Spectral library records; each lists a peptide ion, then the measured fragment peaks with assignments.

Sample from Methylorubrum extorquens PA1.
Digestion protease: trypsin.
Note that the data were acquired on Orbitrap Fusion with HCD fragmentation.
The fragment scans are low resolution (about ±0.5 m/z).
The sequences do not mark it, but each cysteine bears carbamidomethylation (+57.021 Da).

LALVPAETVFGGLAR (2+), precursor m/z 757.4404
141.07	6	?
147.19	6	?
157.15	9	a2 or y1-H2O
185.24	44	b2
213.04	4	?
246.08	5	y2
253.19	18	?
262.41	4	?
284.37	9	?
286.19	4	?
297.59	5	?
298.21	65	b3
299.24	10	?
323.87	4	?
327.05	4	?
355.21	4	?
369.31	18	a4
415.33	7	?
444.13	4	?
472.05	4	?
473.26	6	y5
485.25	6	?
534.39	5	?
547.20	6	?
557.30	4	?
559.42	35	y11 2+
585.76	6	?
620.48	10	y6
629.55	6	?
634.50	5	?
641.49	5	?
644.31	6	?
658.20	6	?
719.51	4	y7
720.67	6	?
725.12	7	?
727.70	7	?
777.01	12	?
777.96	4	?
779.30	5	?
797.43	6	?
819.50	5	?
820.70	6	y8
835.79	8	?
849.07	4	?
854.48	4	?
856.51	4	?
862.14	8	?
863.42	7	?
872.79	7	?
878.59	5	?
890.98	4	?
892.62	7	?
893.62	7	?
913.64	4	?
923.12	6	?
949.57	8	y9
983.65	5	?
1018.00	5	?
1027.92	5	?
1078.99	7	?
1117.60	100	y11
1118.65	30	y11 isotope
1319.66	5	?
Conf.: very strong, 99%

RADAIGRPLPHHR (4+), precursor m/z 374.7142
110.24	18	?
129.19	9	a1
156.36	13	?
157.18	10	?
175.15	39	y1
183.15	7	?
197.09	6	?
214.13	5	?
235.06	5	?
241.60	9	?
269.93	6	?
271.03	9	?
273.88	16	?
285.93	18	?
287.01	22	?
287.98	34	?
288.98	11	?
294.18	7	y2-H2O
310.07	6	?
312.14	38	y2
313.15	11	?
327.33	11	?
329.11	7	?
330.28	7	?
338.15	11	?
339.04	7	?
341.99	10	?
343.15	29	b3
344.17	8	?
346.88	7	?
355.16	6	?
355.99	33	?
357.00	48	?
358.01	48	?
359.03	35	?
359.85	6	?
370.76	45	b7 2+
386.18	8	a4
396.23	11	b4-H2O
397.18	5	?
411.15	7	?
414.17	31	b4
415.22	7	b4 isotope
419.14	12	b8 2+
419.87	8	?
432.27	8	?
449.23	22	y3
453.84	7	?
461.97	81	?
462.91	9	?
467.40	13	?
475.95	100	b9 2+
476.93	19	?
485.30	14	y8 2+
485.95	9	?
495.76	5	?
510.46	6	?
542.00	10	y9 2+
546.40	21	y4
570.86	7	?
579.01	21	?
584.45	6	?
592.83	10	b11 2+
593.51	9	?
Conf.: very strong, 99%

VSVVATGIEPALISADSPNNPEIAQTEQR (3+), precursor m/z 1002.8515
171.22	20	?
175.15	25	y1
187.17	16	b2
227.12	21	?
268.09	49	?
286.16	34	b3
287.27	17	?
299.03	15	?
303.17	31	y2
312.26	17	?
326.12	20	?
339.18	26	?
357.29	39	a4
385.05	22	?
411.33	21	?
413.88	19	?
422.02	29	?
432.41	20	?
440.22	24	?
508.30	14	?
511.23	18	?
514.27	17	?
515.52	14	?
521.33	19	?
527.53	20	?
533.41	68	y4
534.50	35	?
536.24	30	?
539.48	18	?
551.41	19	?
552.80	21	?
569.64	23	?
586.28	14	?
610.58	34	?
640.37	21	?
661.34	85	y5
662.27	21	y5 isotope
665.51	17	?
668.55	15	?
670.13	17	?
694.38	21	?
698.75	44	?
699.54	98	?
709.75	18	?
727.50	27	b8
732.40	96	y6
733.40	69	?
734.50	24	?
742.87	36	?
743.84	14	?
756.48	14	?
838.64	35	?
845.45	38	y7
856.51	25	b9
866.33	17	?
974.55	16	y8
1036.64	15	?
1068.10	15	?
1071.71	80	y9
1072.60	100	b22-H2O 2+
1073.60	15	?
1116.05	15	?
1138.68	16	?
1305.99	14	?
Conf.: very strong, 99%